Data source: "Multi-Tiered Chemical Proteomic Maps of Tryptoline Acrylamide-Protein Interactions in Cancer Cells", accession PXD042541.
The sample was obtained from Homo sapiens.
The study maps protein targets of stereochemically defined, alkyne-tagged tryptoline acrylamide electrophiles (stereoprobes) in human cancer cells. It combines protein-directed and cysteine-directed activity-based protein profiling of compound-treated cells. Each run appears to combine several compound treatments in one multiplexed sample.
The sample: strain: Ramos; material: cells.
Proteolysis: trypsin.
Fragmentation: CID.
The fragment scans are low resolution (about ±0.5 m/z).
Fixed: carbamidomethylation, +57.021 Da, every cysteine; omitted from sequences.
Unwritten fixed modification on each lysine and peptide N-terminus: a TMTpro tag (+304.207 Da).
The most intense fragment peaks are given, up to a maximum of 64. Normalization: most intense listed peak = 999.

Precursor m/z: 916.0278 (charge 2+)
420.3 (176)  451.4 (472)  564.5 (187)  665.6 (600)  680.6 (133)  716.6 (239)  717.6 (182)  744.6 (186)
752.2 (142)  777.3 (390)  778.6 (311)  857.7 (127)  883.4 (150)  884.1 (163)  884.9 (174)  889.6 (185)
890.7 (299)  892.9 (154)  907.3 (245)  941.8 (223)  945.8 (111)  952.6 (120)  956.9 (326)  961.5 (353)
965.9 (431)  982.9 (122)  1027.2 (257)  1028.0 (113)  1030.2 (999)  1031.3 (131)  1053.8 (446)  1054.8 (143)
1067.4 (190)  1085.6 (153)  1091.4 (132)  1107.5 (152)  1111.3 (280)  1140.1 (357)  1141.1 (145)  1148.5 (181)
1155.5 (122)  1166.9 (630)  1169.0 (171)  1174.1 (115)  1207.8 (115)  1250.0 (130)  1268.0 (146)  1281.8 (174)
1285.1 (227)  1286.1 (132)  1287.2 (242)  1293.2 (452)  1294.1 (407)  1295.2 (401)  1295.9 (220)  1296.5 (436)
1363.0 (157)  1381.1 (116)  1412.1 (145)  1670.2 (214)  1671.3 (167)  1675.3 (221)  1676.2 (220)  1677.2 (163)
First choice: DNENLYITIK
Confidence in the match: confident
PTMs: only the fixed ones | Formula: C70[13C]14H137N15[15N]4O25 | Explained intensity: 31% | Cleavages seen: 8 of 9 | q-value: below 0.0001 | Taxon: Homo sapiens | Neutral mass: 1830.041 Da | Order taken from the database: N2-E3
Assignments: 1166.9 b7, 665.6 y3, 451.4 y1, 1053.8 b6, 777.3 b4, 778.6 y4, 890.7 b5, 907.3 precursor-H2O 2+, 941.8 y5, 564.5 y2, 420.3 b1, 1169.0 y7, 1363.0 b9-H2O, 1268.0 b8, 1412.1 y9, 1381.1 b9